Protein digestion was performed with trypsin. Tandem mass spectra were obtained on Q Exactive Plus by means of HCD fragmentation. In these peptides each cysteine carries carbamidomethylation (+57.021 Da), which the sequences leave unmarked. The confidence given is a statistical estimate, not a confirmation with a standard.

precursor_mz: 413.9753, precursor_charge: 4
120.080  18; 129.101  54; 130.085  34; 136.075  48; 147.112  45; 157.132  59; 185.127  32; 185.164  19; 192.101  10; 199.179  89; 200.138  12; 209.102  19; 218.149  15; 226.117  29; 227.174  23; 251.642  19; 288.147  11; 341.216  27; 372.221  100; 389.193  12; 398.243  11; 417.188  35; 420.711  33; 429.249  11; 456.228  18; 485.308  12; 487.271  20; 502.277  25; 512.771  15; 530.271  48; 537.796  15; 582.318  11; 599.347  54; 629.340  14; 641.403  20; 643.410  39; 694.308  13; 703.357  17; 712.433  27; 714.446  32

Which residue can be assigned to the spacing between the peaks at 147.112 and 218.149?
Between the peaks lies a gap of 71.037, matching alanine (A), for which the residue mass is 71.037.

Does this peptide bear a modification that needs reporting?
Modifications to report: none.

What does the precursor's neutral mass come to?
By the relation M = (m/z − 1.00728) × 4, M is 1651.872 Da.

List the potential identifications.
MRELVLAHQDELAK [firm, 99%]

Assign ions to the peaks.
129.10 is y1-H2O, 130.09 is y1-NH3, 147.11 is y1, 200.14 is y2-H2O, 218.15 is y2, 288.15 is b2, 389.19 is a3, 417.19 is b3, 420.71 is y7²⁺, 456.23 is y8²⁺, 502.28 is a4, 512.77 is y9²⁺, 530.27 is b4, 629.34 is b5, 703.36 is y6

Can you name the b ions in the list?
b2, b3, b4 and b5.